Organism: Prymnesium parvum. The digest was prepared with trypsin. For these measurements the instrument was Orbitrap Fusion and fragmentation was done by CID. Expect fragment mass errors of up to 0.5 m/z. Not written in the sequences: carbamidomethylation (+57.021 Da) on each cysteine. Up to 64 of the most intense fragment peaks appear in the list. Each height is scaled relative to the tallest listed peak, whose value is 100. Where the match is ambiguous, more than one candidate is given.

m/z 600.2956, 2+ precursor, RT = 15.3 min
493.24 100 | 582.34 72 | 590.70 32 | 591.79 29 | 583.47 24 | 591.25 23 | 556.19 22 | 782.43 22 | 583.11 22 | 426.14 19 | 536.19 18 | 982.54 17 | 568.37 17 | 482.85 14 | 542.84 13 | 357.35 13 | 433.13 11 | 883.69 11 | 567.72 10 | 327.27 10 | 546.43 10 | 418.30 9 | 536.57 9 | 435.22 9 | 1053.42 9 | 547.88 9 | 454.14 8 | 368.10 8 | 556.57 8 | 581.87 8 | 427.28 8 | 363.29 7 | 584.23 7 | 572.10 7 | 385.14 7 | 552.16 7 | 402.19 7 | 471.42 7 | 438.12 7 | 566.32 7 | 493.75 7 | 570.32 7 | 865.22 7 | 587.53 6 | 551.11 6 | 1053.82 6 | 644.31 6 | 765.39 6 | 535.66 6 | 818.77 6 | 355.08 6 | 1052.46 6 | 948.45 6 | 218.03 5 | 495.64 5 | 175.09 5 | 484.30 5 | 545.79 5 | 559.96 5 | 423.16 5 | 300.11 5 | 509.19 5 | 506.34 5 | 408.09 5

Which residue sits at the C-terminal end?
Lysine [K].

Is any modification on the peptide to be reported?
None to report.

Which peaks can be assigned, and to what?
218.03: y2 +AK; 402.19: y4 +PS; 587.53: y6 +GK; 493.24: y10²⁺; 542.84: y11²⁺ +V; 982.54: b10; 1053.42: b11 +A; 385.14: y4-NH3; 570.32: y6-NH3; 591.25: p-H2O²⁺

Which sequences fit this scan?
DVPDADGKPSAK
Probability: 0.98
Also possible: -